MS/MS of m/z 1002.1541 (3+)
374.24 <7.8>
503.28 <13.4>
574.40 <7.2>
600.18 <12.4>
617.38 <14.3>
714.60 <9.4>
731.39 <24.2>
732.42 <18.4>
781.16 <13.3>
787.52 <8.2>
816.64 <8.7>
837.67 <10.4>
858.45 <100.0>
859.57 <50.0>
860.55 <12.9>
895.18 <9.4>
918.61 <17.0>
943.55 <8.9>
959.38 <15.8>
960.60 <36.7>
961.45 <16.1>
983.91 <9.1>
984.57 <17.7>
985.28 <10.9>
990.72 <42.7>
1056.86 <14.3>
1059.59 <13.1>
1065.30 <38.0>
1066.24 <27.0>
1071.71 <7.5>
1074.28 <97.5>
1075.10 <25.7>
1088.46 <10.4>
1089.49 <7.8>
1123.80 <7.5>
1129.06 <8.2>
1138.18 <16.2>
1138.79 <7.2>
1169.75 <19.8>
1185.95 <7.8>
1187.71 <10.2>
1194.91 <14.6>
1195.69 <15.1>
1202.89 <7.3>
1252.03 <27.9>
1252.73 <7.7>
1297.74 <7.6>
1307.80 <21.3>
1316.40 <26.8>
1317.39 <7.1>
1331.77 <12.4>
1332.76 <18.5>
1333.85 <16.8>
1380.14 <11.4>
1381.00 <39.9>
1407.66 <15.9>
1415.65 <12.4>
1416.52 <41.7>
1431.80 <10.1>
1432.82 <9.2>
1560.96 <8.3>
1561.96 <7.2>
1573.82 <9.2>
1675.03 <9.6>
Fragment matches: 374.24 (y3 +QAR); 503.28 (y4 +E); 617.38 (y5 +N); 731.39 (y6 +N); 960.60 (y8 +TQ); 1088.46 (y9 +Q); 1331.77 (y11 +DQ); 1573.82 (y13 +EI); 787.52 (y13^2+); 918.61 (y15^2+ +YV); 1074.28 (y18^2+ +PTL); 1202.89 (y21^2+ +SGI); 858.45 (b8); 1169.75 (b11 +PTL); 1332.76 (b12 +Y); 1431.80 (b13 +V); 1560.96 (b14 +E); 781.16 (b14^2+); 837.67 (b15^2+ +I); 895.18 (b16^2+ +D); 959.38 (b17^2+ +Q); 1194.91 (b21^2+); 1252.03 (b22^2+ +N); 1316.40 (b23^2+ +E); 1380.14 (b24^2+ +Q); 1415.65 (b25^2+ +A); 943.55 (y8-NH3); 1071.71 (y9-NH3); 1185.95 (b21-H2O^2+); 961.45 (y8 isotope); 1089.49 (y9 isotope); 1333.85 (b12 isotope); 1432.82 (b13 isotope); 1561.96 (b14 isotope)
Candidate: KDIEDSGIPTLYVEIDQQTQNNEQAR 99%
Mods: none
Intensity explained: 55%
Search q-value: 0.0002
Species: Clostridioides difficile
Observed mass: 3003.440 Da
Order not shown by the fragments: K1-D5, S6-I8, P9-L11, T19-Q20

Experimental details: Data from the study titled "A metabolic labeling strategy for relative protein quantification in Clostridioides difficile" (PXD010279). Sample species: Clostridioides difficile 630. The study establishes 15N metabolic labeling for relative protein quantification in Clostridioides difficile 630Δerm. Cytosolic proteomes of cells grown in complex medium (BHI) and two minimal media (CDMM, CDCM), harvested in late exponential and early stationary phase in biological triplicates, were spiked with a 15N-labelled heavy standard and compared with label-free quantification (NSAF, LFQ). The peptides come from proteins digested with trypsin. Recorded with CID fragmentation (instrument: LTQ Orbitrap Velos). Fragment m/z values are accurate only to about 0.5.